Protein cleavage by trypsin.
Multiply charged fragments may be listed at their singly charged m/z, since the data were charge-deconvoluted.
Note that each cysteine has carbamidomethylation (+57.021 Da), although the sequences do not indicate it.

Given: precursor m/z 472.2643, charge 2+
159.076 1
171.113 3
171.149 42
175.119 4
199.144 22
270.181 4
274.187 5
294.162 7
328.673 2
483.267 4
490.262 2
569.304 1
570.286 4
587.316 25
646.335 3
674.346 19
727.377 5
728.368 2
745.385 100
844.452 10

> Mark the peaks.
y1+ (175.119), y2+ (274.187), y4+ (490.262), y5+ (587.316), y5++ (294.162), y6+ (674.346), y7+ (745.385), y8+ (844.452), b2+ (199.144), b3+ (270.181), y5-H2O+ (569.304), y5-NH3+ (570.286), y6-H2O++ (328.673), y7-H2O+ (727.377), a2+ (171.149), internal AS (159.076), internal VA (171.113)

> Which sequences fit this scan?
VVASPSEVR - very strong, 99%

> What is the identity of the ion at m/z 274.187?
m/z 274.187: y2+, the last 2 residues (VR), charge 1+.

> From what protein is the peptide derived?
Small ribosomal subunit protein uS5m (LOC118275607, A0A2H1WPZ6, Spodoptera frugiperda), residues 335 to 343; the same sequence is also encoded elsewhere (other genes: 1).

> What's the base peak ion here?
Ion: y7+. m/z: 745.385. Corresponds to the last 7 residues (ASPSEVR), charge 1+.